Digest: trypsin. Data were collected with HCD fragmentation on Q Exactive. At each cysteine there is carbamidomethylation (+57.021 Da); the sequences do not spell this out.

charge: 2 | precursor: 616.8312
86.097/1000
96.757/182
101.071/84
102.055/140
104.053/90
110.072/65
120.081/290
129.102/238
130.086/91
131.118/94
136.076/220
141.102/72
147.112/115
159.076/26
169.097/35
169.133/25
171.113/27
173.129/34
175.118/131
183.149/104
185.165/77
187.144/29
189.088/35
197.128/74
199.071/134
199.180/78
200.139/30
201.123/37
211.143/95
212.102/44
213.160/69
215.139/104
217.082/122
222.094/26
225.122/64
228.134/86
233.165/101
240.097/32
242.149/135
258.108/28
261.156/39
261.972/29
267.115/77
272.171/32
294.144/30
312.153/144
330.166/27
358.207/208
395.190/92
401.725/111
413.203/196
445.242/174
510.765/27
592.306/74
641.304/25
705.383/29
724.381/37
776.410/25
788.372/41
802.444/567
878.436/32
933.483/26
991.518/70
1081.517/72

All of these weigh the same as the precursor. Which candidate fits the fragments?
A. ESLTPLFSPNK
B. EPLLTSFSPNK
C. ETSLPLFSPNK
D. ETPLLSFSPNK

Answer: A

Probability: 0.99
Ions assigned:
mz,ion
147.112,y1
261.156,y2
358.207,y3
445.242,y4
592.306,y5
705.383,y6
802.444,y7
401.725,y7^2
217.082,b2
330.166,b3
129.102,y1-H2O
130.086,y1-NH3
199.071,b2-H2O
312.153,b3-H2O
413.203,b4-H2O
102.055,a1
189.088,a2
173.129,internal SL-CO
183.149,internal PL-CO
187.144,internal LT-CO
197.128,internal LT-H2O
201.123,internal SL
211.143,internal PL
212.102,internal PN
215.139,internal LT
86.097,immonium L/I
120.081,immonium F